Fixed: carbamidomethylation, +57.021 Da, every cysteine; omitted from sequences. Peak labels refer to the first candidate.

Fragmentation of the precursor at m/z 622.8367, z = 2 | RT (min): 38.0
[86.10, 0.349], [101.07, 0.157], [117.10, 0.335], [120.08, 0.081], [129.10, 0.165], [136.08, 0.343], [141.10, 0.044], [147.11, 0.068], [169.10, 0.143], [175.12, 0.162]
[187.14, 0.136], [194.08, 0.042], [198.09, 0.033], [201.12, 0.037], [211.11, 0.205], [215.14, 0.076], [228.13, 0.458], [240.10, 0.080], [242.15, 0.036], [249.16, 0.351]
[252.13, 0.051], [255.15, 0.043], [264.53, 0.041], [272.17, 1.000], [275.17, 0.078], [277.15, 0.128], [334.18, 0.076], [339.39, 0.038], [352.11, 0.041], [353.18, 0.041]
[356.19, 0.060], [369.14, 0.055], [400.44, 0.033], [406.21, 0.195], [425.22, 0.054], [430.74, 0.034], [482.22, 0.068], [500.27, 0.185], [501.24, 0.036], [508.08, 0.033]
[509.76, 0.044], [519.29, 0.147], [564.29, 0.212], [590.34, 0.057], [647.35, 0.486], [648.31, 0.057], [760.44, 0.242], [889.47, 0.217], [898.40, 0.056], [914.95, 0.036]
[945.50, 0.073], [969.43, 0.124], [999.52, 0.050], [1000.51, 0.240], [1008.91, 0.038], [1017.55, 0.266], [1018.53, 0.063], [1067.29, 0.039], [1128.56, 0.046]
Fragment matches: 147.11 (y_1 +K), 275.17 (y_3 +GA), 406.21 (y_4 +M), 519.29 (y_5 +L), 590.34 (y_6 +A), 647.35 (y_7 +G), 760.44 (y_8 +L), 889.47 (y_9 +E), 1017.55 (y_10 +Q), 228.13 (b_2 +VQ), 356.19 (b_3 +Q), 129.10 (y_1-18), 201.12 (y_2-17), 999.52 (y_10-18), 1000.51 (y_10-17), 500.27 (y_10-18(2+)), 1128.56 (y_11-17), 564.29 (y_11-18(2+)), 211.11 (b_2-17), 86.10 (imm L/I), 101.07 (imm Q)
Sequences that fit:
1. VQQELGALMGAK - 99%
Chemical formula: C53H93N15O17S
Mass error: -0.5 ppm
Bonds covered: 9 of 11
Order not fixed by the main ion series: V1-Q2, G10-A11

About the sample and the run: Biological source: Toxoplasma gondii GT1. Proteins were subjected to digestion with trypsin. Run on Q Exactive Plus.